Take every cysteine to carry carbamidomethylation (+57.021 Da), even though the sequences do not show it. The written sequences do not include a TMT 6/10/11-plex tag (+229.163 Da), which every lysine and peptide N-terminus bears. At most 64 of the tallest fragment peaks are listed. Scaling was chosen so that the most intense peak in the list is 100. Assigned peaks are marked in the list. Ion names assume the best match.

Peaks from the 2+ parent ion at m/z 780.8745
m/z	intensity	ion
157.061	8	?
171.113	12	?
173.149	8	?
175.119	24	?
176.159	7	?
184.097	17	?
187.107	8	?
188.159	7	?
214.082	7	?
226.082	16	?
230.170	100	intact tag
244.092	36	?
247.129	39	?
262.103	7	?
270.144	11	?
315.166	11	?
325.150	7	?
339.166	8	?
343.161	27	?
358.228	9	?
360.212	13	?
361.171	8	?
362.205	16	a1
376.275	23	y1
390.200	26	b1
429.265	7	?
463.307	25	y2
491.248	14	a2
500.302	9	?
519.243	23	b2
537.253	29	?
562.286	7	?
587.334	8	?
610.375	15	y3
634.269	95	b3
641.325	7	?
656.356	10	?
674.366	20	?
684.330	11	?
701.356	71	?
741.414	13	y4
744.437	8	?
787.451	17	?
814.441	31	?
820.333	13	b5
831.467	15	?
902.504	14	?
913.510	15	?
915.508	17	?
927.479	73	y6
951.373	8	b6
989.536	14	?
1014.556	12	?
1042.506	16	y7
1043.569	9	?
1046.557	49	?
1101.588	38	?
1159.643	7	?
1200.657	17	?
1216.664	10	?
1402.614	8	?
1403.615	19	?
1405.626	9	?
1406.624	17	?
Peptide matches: {"CEDGEMFSK": 0.99}
Theoretical neutral mass: 1559.7366 Da; Error: -1.4 ppm; Intensity explained: 37%; Cleavages seen: 7 of 8; Source protein: CCN family member 1 (Ccn1, P18406); Position in protein: 335-343; Protein's organism: Mus musculus; Observed mass: 1559.734 Da; Order not fixed by the main ion series: G4-E5

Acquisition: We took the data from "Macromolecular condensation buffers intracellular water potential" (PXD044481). Sample: Mus musculus. The sample: material: primary lung fibroblasts; tmt channels: control, hypoosmotic, hyperosmotic, low temperature, high temperature (duplicates) mixed in one run. Proteolysis: trypsin. The instrument was Q Exactive, and the fragmentation method was HCD.